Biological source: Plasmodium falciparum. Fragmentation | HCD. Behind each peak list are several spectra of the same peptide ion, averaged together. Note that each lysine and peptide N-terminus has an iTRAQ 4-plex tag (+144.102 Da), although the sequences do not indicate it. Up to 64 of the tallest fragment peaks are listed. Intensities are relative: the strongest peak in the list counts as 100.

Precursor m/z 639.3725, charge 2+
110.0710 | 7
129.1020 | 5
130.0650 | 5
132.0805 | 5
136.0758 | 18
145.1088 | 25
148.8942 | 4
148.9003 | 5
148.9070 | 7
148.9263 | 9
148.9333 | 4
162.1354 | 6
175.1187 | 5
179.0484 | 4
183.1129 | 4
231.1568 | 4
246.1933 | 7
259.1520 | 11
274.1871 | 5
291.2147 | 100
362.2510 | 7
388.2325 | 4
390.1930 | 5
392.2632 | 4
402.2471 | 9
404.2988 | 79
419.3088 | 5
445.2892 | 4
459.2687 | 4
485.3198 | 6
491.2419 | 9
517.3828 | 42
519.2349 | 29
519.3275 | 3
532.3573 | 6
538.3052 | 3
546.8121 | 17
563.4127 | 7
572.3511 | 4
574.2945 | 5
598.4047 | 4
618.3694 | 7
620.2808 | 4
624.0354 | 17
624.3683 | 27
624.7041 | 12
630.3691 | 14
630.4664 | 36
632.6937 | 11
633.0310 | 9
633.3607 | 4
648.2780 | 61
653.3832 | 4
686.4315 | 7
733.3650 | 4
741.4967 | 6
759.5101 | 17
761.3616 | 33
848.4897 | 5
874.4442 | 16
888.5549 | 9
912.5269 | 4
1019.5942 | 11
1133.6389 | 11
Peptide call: NMEELLLK
Probability correct: 0.99
Modified residues: only the fixed ones
Theoretical neutral mass: 1276.7304 Da
Backbone bonds with an ion: 7 of 7
Order not fixed by the main ion series: none
Marked peaks: {"tag ion": 145.1088, "a1": 231.1568, "b1": 259.1520, "y1-NH3": 274.1871, "y1": 291.2147, "b2": 390.1930, "y2": 404.2988, "a3": 491.2419, "y3": 517.3828, "b3": 519.2349, "a4": 620.2808, "precursor-H2O^2+": 630.3691, "y4": 630.4664, "b4": 648.2780, "a5": 733.3650, "y5-H2O": 741.4967, "y5": 759.5101, "b5": 761.3616, "b6": 874.4442, "y6": 888.5549, "y7": 1019.5942}